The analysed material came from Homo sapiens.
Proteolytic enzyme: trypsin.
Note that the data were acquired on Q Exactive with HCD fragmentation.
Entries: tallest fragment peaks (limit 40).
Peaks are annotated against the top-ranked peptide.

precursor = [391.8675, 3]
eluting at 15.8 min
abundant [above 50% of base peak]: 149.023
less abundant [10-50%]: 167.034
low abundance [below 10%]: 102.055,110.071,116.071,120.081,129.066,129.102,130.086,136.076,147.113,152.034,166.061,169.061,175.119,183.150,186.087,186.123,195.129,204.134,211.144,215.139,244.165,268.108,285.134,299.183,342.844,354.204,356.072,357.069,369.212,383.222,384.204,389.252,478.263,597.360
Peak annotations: E immonium at 102.055 | H immonium at 110.071 | F immonium at 120.081 | y(1)-H2O at 129.102 | y(1)-NH3 at 130.086 | y(1) at 147.113 | y(2)-H2O at 186.123 | y(4) 2+ at 195.129 | y(2) at 204.134 | b(2) at 285.134 | y(9) 3+ at 342.844 | b(3) at 384.204 | y(4) at 389.252
Best candidate: FHVE[Methyl]EEGKGK
How sure: long shot
Competing matches: FHVEEE[Methyl]GKGK [long shot]; FHVEE[Methyl]EGKGK [long shot]